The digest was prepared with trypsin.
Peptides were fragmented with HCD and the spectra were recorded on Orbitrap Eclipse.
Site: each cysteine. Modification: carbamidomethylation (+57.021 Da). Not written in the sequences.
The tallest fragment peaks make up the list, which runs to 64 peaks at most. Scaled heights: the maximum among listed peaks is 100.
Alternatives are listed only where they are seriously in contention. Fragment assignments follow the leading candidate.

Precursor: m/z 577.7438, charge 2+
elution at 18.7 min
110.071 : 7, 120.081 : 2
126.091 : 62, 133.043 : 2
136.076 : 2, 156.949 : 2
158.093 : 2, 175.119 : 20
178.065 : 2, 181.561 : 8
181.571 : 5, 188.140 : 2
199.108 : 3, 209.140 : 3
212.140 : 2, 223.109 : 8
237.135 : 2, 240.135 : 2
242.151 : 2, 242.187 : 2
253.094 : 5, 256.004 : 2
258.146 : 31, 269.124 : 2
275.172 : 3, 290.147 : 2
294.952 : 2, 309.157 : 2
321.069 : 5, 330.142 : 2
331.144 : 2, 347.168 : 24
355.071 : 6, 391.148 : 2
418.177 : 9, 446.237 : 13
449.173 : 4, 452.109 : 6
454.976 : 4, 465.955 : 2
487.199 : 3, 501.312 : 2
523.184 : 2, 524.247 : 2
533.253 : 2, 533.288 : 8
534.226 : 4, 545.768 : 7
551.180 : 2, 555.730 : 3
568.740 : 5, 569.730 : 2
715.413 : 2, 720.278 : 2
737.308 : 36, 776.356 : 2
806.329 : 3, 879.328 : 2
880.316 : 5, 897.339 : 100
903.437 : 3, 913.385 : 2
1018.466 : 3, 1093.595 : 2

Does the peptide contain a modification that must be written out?
Yes, as follows: acetylation on K2.

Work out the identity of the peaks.
  897.339 y7
  126.091 Imm-K(ac)-NH3
  737.308 y6
  258.146 b2
  347.168 y3
  175.119 y1
  446.237 y4
  418.177 b3
  452.109 internal CCM
  321.069 internal CC
  880.316 y7-NH3
  568.740 p-H2O++
  449.173 y7++
  534.226 y8++
  133.043 Imm-C(cam)
  879.328 y7-H2O
  240.135 b2-H2O
  158.093 y1-NH3
  331.144 internal K(ac)C
  290.147 y2
  330.142 y3-NH3
  391.148 internal CMV
  720.278 y6-NH3
  551.180 internal CCMV

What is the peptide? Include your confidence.
SK(ac)CCMVGDR
Probability: 0.99

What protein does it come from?
4-nitrophenylphosphatase (PHO13, P19881), residues 247 to 255.

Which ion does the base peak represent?
mz=897.339; ion=y7; description=the last 7 residues (CCMVGDR), charge 1+

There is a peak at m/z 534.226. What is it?
The peak at m/z 534.226 is y8++: the last 8 residues (KCCMVGDR), charge 2+.

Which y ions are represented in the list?
y1, y2, y3, y4, y6, y7 and y8.